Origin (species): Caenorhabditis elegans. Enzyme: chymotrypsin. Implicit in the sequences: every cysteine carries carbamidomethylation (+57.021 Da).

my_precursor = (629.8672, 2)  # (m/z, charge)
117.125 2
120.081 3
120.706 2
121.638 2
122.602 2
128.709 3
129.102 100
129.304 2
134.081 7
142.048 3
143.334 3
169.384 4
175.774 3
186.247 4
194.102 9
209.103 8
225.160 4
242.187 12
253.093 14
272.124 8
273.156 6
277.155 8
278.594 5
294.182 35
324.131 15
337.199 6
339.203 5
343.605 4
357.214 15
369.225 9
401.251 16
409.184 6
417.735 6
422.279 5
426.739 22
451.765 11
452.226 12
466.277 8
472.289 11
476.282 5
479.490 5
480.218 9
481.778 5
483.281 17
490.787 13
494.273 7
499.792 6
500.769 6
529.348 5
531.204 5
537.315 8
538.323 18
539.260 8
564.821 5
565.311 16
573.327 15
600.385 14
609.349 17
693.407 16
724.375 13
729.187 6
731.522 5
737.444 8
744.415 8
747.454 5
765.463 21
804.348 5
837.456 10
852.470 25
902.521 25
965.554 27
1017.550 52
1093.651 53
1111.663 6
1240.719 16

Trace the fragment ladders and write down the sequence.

From precursor m/z 629.8672 and charge 2+, the neutral mass comes to 1257.720 Da.

Beginning at water plus a proton (19.018), read the y ions from the C-terminus:
y2 294.182: +275.164 = a gap (could be F + K, in either order)
y3 422.279: +128.097 = K
y? 765.463: +343.184 = a stretch of undetermined residues
y? 902.521: +137.058 = H
y? 1017.550: +115.029 = D
Remaining mass between the last y ion and MH+: 241.18 = a gap (could be K + L/I, in either order)

b series from the N-terminal end, starting value H+ (1.007):
b2 242.187: +241.180 = a gap (could be K + L/I, in either order)
b3 357.214: +115.027 = D
b4 494.273: +137.059 = H
b5 565.311: +71.038 = A
b6 693.407: +128.096 = K
b8 837.456: +144.049 = a gap (could be G + S, in either order)
b9 965.554: +128.098 = K
b10 1093.651: +128.097 = K
MH+ - H2O - last b ion: 147.07 = F

These steps get as far as [gap 241.180]DHAK[gap 144.049]KKF, leaving the gaps open.

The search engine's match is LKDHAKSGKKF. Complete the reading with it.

Gap 241.180 -> LK (241.179)
Gap 144.049 -> SG (144.053)
Total: 1257.719 Da calculated, 1257.720 Da from the precursor.

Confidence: confident
Marked peaks:
120.081	immonium F
209.103	internal-HA
225.160	b(2)-NH3
242.187	b(2)
253.093	internal-DH
273.156	internal-KSG
277.155	y(2)-NH3
294.182	y(2)
324.131	internal-DHA
337.199	internal-HAK
339.203	b(3)-H2O
357.214	b(3)
401.251	internal-KSGK
422.279	y(3)
451.765	y(8)++
452.226	internal-KDHA
466.277	a(4)
483.281	b(9)++
494.273	b(4)
500.769	y(9)-NH3++
537.315	a(5)
538.323	b(10)-H2O++
565.311	b(5)
573.327	y(10)++
693.407	b(6)
747.454	y(7)-H2O
765.463	y(7)
837.456	b(8)
902.521	y(8)
965.554	b(9)
1017.550	y(9)
1093.651	b(10)